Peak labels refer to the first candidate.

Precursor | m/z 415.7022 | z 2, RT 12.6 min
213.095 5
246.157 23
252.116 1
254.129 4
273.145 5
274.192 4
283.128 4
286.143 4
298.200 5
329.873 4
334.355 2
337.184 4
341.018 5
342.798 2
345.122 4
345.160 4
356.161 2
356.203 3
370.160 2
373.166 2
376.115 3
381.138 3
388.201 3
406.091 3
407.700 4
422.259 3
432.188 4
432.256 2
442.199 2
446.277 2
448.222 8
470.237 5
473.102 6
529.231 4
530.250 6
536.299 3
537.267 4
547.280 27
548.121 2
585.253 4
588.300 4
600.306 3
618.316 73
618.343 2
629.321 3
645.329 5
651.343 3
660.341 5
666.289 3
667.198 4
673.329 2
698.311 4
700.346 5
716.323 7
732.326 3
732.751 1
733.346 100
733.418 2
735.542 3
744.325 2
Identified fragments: 246.157 -> y2, 448.222 -> y4, 530.250 -> y5-NH3, 547.280 -> y5, 585.253 -> b6, 600.306 -> y6-H2O, 618.316 -> y6, 716.323 -> y7-NH3, 733.346 -> y7
Candidate sequences: {"PDAVSDAR": "near certain, 99%"}
Molecular formula: C33H55N11O14; Bond coverage: 5 of 7; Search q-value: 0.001; From protein: Adrenodoxin, mitochondrial (FDX1, P00257); Organism: Bos taurus; Measured neutral mass: 829.390 Da; Termini: one end was not made by the enzyme; Stretches of unproven order: S5-D6, A7-R8

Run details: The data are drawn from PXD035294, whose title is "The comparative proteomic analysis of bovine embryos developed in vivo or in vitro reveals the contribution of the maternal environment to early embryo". organism=Bos taurus. Experimental condition: material: pool of 4 embryos; time: 8-12 cell stage. The digest was prepared with trypsin. The mass spectrometer used for acquisition was timsTOF.